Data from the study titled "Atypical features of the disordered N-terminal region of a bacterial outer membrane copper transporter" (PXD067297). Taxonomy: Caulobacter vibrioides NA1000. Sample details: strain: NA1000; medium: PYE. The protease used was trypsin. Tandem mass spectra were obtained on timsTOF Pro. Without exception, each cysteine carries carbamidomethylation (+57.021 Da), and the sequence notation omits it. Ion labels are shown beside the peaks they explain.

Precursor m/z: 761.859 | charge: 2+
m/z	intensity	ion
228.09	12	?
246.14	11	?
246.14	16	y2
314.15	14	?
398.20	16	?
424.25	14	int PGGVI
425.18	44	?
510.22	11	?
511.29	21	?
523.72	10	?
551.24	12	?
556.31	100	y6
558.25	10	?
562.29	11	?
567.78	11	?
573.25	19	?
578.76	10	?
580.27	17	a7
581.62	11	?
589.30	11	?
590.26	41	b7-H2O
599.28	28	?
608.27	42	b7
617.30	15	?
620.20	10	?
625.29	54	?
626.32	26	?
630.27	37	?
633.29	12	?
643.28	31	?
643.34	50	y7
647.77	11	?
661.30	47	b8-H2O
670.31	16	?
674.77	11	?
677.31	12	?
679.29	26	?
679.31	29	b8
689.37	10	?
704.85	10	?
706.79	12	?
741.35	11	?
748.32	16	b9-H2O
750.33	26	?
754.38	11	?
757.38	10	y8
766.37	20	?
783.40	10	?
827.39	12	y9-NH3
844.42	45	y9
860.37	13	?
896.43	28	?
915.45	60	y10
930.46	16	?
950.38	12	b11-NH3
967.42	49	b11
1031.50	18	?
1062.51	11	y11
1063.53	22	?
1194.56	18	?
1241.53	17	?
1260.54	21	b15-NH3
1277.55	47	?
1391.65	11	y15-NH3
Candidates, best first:
#1 GGSASTFASNSPGGVIN (very likely, 90%)
Calculated mass: 1521.7059 Da | Intensity explained: 43% | Bonds covered: 7 of 16 | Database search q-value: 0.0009 | Precursor neutral mass: 1521.703 Da | Specificity: one end was not made by the enzyme | Residues the ladder does not order: G1-T6, P12-V15, I16-N17